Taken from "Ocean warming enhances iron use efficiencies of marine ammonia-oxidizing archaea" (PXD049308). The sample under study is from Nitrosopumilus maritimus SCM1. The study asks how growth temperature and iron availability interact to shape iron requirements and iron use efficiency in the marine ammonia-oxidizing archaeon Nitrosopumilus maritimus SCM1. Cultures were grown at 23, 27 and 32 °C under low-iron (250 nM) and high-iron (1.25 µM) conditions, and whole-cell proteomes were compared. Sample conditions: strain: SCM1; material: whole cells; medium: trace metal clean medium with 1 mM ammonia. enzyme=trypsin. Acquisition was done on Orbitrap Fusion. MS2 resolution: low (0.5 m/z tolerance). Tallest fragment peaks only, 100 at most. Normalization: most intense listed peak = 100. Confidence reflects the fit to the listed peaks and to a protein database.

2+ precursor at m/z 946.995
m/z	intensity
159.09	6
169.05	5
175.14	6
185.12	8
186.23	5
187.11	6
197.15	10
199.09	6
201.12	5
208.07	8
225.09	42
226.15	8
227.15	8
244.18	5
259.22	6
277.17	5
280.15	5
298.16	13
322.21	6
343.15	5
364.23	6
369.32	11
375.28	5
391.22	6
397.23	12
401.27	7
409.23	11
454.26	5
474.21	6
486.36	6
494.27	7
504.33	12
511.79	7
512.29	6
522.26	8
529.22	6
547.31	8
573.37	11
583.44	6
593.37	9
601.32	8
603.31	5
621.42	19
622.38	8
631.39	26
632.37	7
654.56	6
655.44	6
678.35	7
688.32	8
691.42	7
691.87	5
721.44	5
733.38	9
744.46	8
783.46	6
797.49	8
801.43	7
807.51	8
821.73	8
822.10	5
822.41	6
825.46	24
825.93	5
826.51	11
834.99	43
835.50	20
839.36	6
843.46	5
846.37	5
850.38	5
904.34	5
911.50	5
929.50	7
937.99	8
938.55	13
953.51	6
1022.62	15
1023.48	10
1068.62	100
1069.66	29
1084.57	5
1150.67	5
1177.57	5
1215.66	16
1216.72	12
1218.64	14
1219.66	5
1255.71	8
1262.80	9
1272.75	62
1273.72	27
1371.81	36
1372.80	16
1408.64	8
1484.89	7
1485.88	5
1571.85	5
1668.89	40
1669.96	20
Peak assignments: y_1 at 175.14; a_2 at 197.15; b_2 at 225.09; b_3 at 322.21; b_4-H2O at 391.22; b_4 at 409.23; y_9 2+ at 486.36; a_5 at 494.27; b_5-H2O at 504.33; b_5 at 522.26; a_6 at 593.37; b_6-H2O at 603.31; b_6 at 621.42; b_6 isotope at 622.38; y_6 at 631.39; y_6 isotope at 632.37; b_7 at 678.35; y_7 at 744.46; a_8 at 797.49; b_8-H2O at 807.51; b_8 at 825.46; y_16 2+ at 834.99; y_8 at 843.46; precursor-H2O 2+ at 937.99; y_9-H2O at 953.51; a_10 at 1022.62; y_10 at 1068.62; y_10 isotope at 1069.66; y_11 at 1215.66; y_11 isotope at 1216.72; y_12-NH3 at 1255.71; b_12 at 1262.80; y_12 at 1272.75; y_12 isotope at 1273.72; y_13 at 1371.81; y_13 isotope at 1372.80; y_14 at 1484.89; y_14 isotope at 1485.88; y_15 at 1571.85; y_16 at 1668.89; y_16 isotope at 1669.96
Likeliest peptide: SHPSIVGFPQVLPAC[+57.0215]AGR
Probability correct: 99%
Monoisotopic mass: 1891.9727 Da
Share of listed intensity explained: 63%
Backbone bonds with an ion: 12 of 17
Organism: Nitrosopumilus maritimus
Measured neutral mass: 1891.975 Da